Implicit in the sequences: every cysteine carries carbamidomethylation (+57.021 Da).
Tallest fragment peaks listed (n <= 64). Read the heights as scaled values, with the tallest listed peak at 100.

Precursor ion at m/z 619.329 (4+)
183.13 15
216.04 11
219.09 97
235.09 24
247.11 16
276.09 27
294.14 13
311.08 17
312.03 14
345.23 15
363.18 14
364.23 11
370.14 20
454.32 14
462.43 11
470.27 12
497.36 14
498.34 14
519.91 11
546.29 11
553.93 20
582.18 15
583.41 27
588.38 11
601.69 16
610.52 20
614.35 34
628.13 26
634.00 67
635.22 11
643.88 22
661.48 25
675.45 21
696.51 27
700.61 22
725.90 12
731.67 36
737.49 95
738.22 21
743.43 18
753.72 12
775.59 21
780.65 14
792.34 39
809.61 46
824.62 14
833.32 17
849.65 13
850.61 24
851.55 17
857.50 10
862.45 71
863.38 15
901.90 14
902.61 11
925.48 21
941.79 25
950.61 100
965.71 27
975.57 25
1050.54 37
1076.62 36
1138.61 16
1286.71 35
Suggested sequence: VFQSLPHENK[Label:13C(6)15N(2)]PLTLSNYQTNK[Label:13C(6)15N(2)] 99%
Modified residues: a heavy SILAC label on K10 and a heavy SILAC label on K21; Theoretical neutral mass: 2473.2936 Da; Share of listed intensity explained: 43%; Bonds covered: 14 of 20; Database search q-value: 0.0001; Source protein: Cystatin-B (CSTB, P04080); Organism: Homo sapiens; Neutral mass: 2473.287 Da
Fragment annotation: 370.14: y3; 498.34: y4; 661.48: y5; 775.59: y6; 862.45: y7; 975.57: y8; 1076.62: y9; 1286.71: y11; 901.90: y15++; 950.61: y16++; 634.00: y16+++; 1050.54: y18++; 247.11: b2; 462.43: b4; 809.61: b7; 850.61: b15++; 824.62: y14-H2O++; 219.09: a2; 863.38: y7 13C

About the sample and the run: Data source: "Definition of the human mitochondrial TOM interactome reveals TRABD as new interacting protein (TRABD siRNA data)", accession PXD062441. The sample comes from Homo sapiens. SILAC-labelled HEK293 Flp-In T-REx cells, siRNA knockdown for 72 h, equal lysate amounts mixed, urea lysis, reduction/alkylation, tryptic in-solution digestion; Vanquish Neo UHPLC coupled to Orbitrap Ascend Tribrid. Sample details: strain: HEK293 Flp-In T-REx; material: whole cell lysate; medium: SILAC DMEM high glucose with 10% dialyzed FBS; time: 72 h after siRNA transfection; silac mix: TRABD siRNA versus non-targeting siRNA. Digestion enzyme: trypsin. Peptides were fragmented with HCD and the spectra were recorded on Orbitrap Ascend. Fragment tolerance: 0.5 m/z.